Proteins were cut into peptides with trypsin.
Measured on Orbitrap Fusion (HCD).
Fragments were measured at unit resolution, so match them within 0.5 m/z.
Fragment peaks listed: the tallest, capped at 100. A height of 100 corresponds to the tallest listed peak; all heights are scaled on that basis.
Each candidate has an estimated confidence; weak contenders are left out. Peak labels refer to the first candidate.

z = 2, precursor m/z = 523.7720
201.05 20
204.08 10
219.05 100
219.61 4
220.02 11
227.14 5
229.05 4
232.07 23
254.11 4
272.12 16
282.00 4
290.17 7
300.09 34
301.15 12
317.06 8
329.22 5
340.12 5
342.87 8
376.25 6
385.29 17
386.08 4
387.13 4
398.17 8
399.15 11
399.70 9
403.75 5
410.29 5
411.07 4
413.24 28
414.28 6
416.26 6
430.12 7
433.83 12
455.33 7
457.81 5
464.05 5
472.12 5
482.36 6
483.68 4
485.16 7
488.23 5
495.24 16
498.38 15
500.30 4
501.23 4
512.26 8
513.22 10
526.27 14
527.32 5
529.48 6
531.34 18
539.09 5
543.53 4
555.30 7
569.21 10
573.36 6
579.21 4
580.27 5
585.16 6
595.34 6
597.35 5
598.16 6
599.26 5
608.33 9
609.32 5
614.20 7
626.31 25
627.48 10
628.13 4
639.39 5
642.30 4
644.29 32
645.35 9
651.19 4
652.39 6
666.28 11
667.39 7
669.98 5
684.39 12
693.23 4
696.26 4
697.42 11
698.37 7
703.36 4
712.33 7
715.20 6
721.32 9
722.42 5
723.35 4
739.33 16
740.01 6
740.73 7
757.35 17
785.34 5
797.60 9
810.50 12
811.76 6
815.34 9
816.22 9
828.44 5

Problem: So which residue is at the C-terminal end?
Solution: Leucine or isoleucine (L/I)

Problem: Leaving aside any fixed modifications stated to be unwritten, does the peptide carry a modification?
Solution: No, nothing to report.

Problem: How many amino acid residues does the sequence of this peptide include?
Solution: 11 residues in total.

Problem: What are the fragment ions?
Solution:
mz,ion
219.05,y2
290.17,y3
815.34,y8
232.07,b3
329.22,b4
644.29,b7
757.35,b8
828.44,b9
272.12,y3-H2O
398.17,b5-H2O
513.22,b6-H2O
626.31,b7-H2O
739.33,b8-H2O
204.08,a3
627.48,b7-H2O isotope
645.35,b7 isotope

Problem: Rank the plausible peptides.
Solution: SGSPSDLLASL [99%]

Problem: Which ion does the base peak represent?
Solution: m/z 219.05 is labelled y2, which refers to the last 2 residues (SL), charge 1+.

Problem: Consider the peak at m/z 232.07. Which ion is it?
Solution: Peak m/z 232.07 -> b3: the first 3 residues (SGS), charge 1+.